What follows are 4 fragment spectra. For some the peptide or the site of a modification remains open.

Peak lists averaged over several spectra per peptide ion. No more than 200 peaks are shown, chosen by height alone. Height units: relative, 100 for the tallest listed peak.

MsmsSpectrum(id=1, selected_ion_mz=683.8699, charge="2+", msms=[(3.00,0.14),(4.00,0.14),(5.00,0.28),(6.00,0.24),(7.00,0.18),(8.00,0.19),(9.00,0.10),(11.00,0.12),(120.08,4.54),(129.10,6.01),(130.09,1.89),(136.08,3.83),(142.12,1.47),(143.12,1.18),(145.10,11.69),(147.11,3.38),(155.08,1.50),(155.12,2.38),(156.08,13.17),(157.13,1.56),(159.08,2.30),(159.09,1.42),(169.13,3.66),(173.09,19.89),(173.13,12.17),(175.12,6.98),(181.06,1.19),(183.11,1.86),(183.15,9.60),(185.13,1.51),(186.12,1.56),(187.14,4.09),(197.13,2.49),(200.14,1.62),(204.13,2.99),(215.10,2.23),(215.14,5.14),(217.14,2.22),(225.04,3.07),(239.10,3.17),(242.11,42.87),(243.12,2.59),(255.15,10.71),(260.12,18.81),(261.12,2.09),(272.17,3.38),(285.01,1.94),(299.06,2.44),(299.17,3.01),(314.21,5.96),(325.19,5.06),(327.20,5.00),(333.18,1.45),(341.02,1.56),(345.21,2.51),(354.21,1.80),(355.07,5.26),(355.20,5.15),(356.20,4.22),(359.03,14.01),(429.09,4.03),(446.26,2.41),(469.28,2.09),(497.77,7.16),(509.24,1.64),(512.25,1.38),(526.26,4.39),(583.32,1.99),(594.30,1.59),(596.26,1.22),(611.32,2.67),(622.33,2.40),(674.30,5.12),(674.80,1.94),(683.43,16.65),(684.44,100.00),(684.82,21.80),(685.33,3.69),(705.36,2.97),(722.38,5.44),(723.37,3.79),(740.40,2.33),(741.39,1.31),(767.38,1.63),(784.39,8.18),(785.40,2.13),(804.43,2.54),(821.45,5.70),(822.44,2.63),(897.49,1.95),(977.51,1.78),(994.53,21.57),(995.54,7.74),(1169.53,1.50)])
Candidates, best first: {"TASIPINSNLTVH": "99%"}
Stretches of unproven order: T1-A2, I6-S8
Peaks accounted for: 145.10 is a2+, 155.08 is b2-H2O+, 156.08 is y1+, 159.08 is int(AS), 173.09 is b2+, 187.14 is int(LT-CO), 197.13 is int(LT-H2O), 215.14 is int(LT), 242.11 is b3-H2O+, 243.12 is b3-H2O+ isotope, 255.15 is y2+, 260.12 is b3+, 261.12 is b3+ isotope, 314.21 is int(LTV), 325.19 is int(PIN), 355.20 is b4-H2O+, 356.20 is y3+, 469.28 is y4+, 497.77 is y9++, 526.26 is int(PINSN), 583.32 is y5+, 897.49 is y8+, 977.51 is y9-NH3+, 994.53 is y9+, 995.54 is y9+ isotope

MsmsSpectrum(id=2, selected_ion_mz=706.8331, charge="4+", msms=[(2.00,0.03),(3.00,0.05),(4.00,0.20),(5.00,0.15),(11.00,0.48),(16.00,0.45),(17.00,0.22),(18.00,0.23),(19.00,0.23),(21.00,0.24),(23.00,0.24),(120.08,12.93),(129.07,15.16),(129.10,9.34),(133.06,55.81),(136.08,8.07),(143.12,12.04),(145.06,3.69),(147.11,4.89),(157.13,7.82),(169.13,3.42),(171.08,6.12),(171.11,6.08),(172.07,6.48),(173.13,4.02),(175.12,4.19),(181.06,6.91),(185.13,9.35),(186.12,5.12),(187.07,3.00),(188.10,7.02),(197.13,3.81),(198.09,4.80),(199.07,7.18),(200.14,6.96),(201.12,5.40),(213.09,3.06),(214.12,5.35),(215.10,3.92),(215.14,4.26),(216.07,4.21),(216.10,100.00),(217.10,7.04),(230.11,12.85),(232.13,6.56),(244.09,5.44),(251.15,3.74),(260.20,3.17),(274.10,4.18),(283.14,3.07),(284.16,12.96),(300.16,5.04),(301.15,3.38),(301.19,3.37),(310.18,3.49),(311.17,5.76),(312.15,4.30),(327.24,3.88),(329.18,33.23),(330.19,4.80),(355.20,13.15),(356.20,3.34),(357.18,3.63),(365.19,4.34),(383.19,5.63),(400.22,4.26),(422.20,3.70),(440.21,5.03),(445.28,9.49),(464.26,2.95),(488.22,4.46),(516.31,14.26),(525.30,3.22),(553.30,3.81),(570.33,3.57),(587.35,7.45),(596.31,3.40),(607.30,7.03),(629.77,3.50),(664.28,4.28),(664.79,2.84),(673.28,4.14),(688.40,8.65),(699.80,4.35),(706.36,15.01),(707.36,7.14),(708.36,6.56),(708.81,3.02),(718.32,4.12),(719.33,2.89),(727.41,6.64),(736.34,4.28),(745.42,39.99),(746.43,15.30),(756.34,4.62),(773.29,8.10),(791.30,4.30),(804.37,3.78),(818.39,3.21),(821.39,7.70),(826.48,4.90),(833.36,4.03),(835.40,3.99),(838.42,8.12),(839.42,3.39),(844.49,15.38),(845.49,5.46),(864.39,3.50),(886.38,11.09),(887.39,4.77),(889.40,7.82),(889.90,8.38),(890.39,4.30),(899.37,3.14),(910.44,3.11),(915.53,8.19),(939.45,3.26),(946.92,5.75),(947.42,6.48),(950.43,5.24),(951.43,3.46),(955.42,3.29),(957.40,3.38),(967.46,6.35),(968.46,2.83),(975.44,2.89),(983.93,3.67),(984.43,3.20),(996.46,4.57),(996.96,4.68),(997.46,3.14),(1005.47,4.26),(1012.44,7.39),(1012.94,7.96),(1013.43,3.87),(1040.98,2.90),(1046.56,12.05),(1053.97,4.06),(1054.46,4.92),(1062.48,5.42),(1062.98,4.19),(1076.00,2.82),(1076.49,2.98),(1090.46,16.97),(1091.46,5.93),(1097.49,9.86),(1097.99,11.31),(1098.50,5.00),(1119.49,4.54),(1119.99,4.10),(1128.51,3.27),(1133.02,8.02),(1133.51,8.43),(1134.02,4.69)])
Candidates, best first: {"TNLAGLMDGYFHHEASIEGGQHLNVN": "90%"}
From protein: Formate acetyltransferase 1 (pflB, P09373) | Stretches of unproven order: T1-N2, G5-L6, D8-F11, H12-I17, G19-Q21, H22-N24
Peaks accounted for: 120.08 is Imm-F, 129.07 is int(AG), 133.06 is y1+, 136.08 is Imm-Y, 143.12 is int(GL-CO), 157.13 is int(LA-CO), 171.11 is int(GL), 173.13 is int(SI-CO), 185.13 is int(LA), 187.07 is int(EG), 188.10 is a2+, 198.09 is b2-H2O+, 199.07 is b2-NH3+, 201.12 is int(SI), 214.12 is y2-H2O+, 215.10 is y2-NH3+, 216.10 is b2+, 217.10 is b2+ isotope, 232.13 is y2+, 244.09 is int(EGG), 251.15 is int(HL), 300.16 is int(IEG), 301.19 is a3+, 311.17 is b3-H2O+, 312.15 is b3-NH3+, 329.18 is b3+, 330.19 is b3+ isotope, 356.20 is int(NLAG), 357.18 is int(IEGG), 365.19 is int(HLN), 383.19 is b4-NH3+, 400.22 is b4+, 440.21 is b5-NH3+, 464.26 is int(HLNV), 553.30 is b6-NH3+, 570.33 is b6+, 596.31 is y5+, 821.39 is y15++, 838.42 is y8+, 839.42 is y8+ isotope, 950.43 is y9-NH3+, 951.43 is y9-NH3+ isotope, 967.46 is y9+, 968.46 is y9+ isotope, 996.46 is y18-NH3++, 996.96 is y18-NH3++ isotope, 997.46 is y18-NH3++ 2nd isotope, 1053.97 is y19-NH3++, 1054.46 is y19-NH3++ isotope, 1062.48 is y19++, 1062.98 is y19++ isotope, 1119.49 is y20-NH3++, 1119.99 is y20-NH3++ isotope

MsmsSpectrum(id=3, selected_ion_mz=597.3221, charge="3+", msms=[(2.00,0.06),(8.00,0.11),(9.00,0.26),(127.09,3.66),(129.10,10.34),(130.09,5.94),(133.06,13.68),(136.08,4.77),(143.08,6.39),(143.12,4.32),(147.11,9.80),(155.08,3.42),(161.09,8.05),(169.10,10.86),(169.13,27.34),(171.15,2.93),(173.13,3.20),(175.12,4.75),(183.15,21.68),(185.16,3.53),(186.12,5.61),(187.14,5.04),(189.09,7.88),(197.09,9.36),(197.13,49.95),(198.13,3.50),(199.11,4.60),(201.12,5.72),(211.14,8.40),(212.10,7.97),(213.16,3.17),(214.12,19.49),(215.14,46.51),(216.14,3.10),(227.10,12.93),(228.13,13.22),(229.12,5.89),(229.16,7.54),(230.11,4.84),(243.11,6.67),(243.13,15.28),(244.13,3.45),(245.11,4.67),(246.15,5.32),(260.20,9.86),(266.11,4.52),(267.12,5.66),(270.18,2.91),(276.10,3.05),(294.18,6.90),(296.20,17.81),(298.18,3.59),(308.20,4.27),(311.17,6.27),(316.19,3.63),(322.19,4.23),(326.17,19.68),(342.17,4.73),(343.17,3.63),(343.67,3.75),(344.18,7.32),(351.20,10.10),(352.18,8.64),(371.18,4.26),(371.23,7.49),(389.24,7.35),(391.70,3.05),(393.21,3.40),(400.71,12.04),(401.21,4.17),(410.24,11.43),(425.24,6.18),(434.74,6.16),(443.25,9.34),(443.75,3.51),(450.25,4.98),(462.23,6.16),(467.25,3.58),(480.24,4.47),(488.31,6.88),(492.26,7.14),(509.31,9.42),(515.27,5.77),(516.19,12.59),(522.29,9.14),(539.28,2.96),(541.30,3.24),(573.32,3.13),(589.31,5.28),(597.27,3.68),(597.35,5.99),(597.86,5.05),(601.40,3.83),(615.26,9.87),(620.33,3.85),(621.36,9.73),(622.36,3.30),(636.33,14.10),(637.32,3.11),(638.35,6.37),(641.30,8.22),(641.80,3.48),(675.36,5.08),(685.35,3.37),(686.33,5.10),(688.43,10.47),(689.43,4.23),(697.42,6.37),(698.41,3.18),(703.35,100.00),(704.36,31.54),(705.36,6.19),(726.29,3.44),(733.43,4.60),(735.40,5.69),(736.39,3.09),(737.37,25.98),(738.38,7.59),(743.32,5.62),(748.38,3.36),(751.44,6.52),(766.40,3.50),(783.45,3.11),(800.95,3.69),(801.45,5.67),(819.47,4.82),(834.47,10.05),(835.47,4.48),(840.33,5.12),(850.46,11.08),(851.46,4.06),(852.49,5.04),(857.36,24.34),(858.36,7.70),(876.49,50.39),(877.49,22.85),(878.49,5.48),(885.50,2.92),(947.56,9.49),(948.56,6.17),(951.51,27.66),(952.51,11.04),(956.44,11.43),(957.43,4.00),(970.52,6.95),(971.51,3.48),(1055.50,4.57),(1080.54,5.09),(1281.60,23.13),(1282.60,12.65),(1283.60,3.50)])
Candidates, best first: {"STFRPN[+0.9840]PIGMSLVELK": "99%"}
From protein: tRNA (adenine(37)-N6)-methyltransferase (trmO, P28634) | Stretches of unproven order: S1-T2, F3-R4, N6-I8
Peaks accounted for: 129.10 is y1-H2O+, 130.09 is y1-NH3+, 147.11 is y1+, 161.09 is a2+, 189.09 is b2+, 260.20 is y2+, 343.67 is b6-H2O++, 371.23 is y3-H2O+, 389.24 is y3+, 410.24 is y7++, 488.31 is y4+, 492.26 is b4+, 589.31 is b5+, 601.40 is y5+, 686.33 is b6-H2O+, 688.43 is y6+, 689.43 is y6+ isotope, 801.45 is y14++, 819.47 is y7+, 876.49 is y8+, 877.49 is y8+ isotope, 878.49 is y8+ 2nd isotope

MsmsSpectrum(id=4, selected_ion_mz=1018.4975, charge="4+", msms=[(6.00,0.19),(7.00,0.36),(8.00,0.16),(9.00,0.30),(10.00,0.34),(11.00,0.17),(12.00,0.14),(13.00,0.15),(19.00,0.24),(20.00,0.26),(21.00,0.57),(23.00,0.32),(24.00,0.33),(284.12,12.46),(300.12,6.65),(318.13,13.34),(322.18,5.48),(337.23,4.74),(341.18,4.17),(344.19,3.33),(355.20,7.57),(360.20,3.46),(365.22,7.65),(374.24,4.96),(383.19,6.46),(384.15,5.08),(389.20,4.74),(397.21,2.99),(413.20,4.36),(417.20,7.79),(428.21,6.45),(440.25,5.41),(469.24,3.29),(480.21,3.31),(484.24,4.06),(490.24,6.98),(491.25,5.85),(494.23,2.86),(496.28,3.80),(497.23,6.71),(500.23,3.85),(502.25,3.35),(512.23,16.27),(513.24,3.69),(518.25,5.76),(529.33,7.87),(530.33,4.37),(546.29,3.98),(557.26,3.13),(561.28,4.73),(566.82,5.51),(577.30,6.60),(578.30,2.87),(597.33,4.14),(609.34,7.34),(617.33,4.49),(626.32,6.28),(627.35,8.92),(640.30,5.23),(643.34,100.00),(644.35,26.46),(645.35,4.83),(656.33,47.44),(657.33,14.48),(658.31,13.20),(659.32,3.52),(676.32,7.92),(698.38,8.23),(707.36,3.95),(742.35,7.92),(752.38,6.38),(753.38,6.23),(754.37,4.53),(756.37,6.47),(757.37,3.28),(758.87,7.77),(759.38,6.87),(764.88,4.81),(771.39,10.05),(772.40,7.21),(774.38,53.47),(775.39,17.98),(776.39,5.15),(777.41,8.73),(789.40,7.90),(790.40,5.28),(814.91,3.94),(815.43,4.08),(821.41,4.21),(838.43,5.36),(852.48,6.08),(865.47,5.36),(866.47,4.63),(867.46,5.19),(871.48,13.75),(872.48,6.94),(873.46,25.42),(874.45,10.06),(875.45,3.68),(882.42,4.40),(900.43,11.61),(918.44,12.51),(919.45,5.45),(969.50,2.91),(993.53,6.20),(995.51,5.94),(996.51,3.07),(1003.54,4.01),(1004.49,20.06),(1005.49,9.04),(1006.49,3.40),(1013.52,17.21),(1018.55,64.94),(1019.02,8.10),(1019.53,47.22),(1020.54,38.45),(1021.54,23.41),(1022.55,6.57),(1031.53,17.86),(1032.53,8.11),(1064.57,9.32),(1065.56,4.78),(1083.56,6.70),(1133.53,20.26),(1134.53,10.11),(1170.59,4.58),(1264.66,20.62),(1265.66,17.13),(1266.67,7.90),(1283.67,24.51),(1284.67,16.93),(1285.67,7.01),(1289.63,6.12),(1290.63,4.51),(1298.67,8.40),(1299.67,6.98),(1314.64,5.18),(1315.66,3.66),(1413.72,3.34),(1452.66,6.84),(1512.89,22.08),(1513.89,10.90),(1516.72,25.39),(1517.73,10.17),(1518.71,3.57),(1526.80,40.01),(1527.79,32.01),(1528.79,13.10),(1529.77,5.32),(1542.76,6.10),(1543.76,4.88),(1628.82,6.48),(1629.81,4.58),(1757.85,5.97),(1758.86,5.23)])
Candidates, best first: {"TTDVTGTIELPEGVEMVM[+15.9949]PGDNIKM[+15.9949]VVTLIHPIAMDDG": "20%", "TTDVTGTIELPEGVEM[+15.9949]VM[+15.9949]PGDNIKMVVTLIHPIAMDDG": "20%", "TTDVTGTIELPEGVEMVMPGDNIKM[+15.9949]VVTLIHPIAM[+15.9949]DDG": "15%", "TTDVTGTIELPEGVEMVM[+15.9949]PGDNIKMVVTLIHPIAM[+15.9949]DDG": "15%"}
Peaks accounted for for the leading candidate: 300.12 is b3-H2O+, 318.13 is b3+, 389.20 is a4+, 417.20 is b4+, 500.23 is b5-H2O+, 518.25 is b5+, 557.26 is b6-H2O+, 658.31 is b7-H2O+, 659.32 is b7-H2O+ isotope, 676.32 is b7+, 771.39 is b8-H2O+, 772.40 is b8-H2O+ isotope, 789.40 is b8+, 790.40 is b8+ isotope, 900.43 is b9-H2O+, 918.44 is b9+, 919.45 is b9+ isotope, 1003.54 is a10+, 1013.52 is b10-H2O+, 1031.53 is b10+, 1032.53 is b10+ isotope, 1314.64 is b13+, 1315.66 is b13+ isotope, 1413.72 is b14+, 1542.76 is b15+, 1543.76 is b15+ isotope

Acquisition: Species of origin: Escherichia coli. For these spectra the fragmentation method was HCD.